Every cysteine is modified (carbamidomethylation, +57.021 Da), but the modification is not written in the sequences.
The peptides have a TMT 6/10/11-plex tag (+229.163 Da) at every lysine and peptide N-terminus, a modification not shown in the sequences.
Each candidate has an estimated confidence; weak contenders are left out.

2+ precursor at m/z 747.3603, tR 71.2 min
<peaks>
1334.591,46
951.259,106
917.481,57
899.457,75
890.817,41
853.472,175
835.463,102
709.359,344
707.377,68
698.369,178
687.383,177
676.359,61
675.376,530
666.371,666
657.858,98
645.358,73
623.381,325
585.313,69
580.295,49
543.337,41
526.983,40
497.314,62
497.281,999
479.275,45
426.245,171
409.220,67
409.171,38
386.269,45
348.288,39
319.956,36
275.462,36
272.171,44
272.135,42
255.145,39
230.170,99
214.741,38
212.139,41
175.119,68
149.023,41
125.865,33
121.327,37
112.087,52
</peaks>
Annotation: 175.119: y1, 272.171: y2, 426.245: y4, 497.281: y5, 709.359: y7, 386.269: b1, 255.145: y2-17, 409.220: y4-17, 687.383: b4-98, 899.457: b6-98, 698.369: precursor-98(2+), 112.087: imm. R-17, 230.170: tag ion
Peptide matches: {"RAM(ox)T(ph)PDAPGPR": "99%"}
Chemical formula: C56[13C]4H102N18[15N]O21PS
Bond coverage: 6 of 10
From protein: TOG domain-containing protein (CHLRE_10g444400v5, A0A2K3DAQ4)
Residues: 42-52
Organism: Chlamydomonas reinhardtii

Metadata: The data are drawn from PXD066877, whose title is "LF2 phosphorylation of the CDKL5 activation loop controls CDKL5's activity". The sample analysed here came from Chlamydomonas reinhardtii. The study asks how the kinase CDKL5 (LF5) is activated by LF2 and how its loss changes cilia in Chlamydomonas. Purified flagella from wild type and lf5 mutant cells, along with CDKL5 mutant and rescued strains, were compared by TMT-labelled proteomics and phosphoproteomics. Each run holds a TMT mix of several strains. Conditions of this sample: method: TMT 6-plex, Q Exactive Plus. Digestion enzyme: trypsin. Tandem mass spectra were obtained by HCD.